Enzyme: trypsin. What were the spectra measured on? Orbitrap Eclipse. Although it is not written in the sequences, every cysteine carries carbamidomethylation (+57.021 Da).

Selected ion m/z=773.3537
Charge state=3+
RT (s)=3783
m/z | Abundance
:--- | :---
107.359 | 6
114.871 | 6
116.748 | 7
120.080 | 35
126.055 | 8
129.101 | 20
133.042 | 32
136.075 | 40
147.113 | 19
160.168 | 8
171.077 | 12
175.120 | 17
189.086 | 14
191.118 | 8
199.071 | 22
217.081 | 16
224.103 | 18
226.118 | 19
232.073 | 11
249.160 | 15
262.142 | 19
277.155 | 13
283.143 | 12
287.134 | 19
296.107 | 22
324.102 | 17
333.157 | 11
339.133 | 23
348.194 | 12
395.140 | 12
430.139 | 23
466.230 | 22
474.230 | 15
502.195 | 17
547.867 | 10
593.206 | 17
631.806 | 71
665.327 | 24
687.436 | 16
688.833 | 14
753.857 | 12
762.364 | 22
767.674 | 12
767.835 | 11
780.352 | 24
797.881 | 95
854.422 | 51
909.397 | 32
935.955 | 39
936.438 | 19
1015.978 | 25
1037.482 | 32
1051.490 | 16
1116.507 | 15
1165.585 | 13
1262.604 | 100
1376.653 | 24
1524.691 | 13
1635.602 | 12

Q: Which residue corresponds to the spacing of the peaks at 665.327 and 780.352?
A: It works out to 115.025, which fits aspartate (D) (residue mass 115.027).

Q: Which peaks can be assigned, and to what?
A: 147.113 is y(1)+ +K | 262.142 is y(2)+ +D | 466.230 is y(4)+ +GF | 665.327 is y(6)+ +AQ | 780.352 is y(7)+ +D | 909.397 is y(8)+ +E | 1037.482 is y(9)+ +K | 1262.604 is y(11)+ +PQ | 631.806 is y(11)++ | 1376.653 is y(12)+ +N | 688.833 is y(12)++ | 762.364 is y(13)++ +F | 797.881 is y(14)++ +A | 854.422 is y(15)++ +I | 935.955 is y(16)++ +Y | 1015.978 is y(17)++ +C | 1051.490 is y(18)++ +A | 217.081 is b(2)+ +ES | 129.101 is y(1)-H2O+ | 753.857 is y(13)-NH3++ | 199.071 is b(2)-H2O+ | 430.139 is b(4)-H2O+ | 593.206 is b(5)-H2O+ | 189.086 is a(2)+ | 767.674 is p-NH3+++ | 226.118 is internal PQ | 232.073 is internal AC | 249.160 is internal YI-CO | 277.155 is internal YI | 296.107 is internal CY-CO | 324.102 is internal CY | 333.157 is internal AFN | 348.194 is internal YIA | 395.140 is internal ACY | 120.080 is imm. F | 133.042 is imm. C(cam) | 136.075 is imm. Y

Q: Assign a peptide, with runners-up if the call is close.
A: ESACYIAFNPQKEDAQGFDK (very strong, 99%)

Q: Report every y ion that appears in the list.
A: y1, y2, y4, y6, y7, y8, y9, y11, y12, y13, y14, y15, y16, y17 and y18.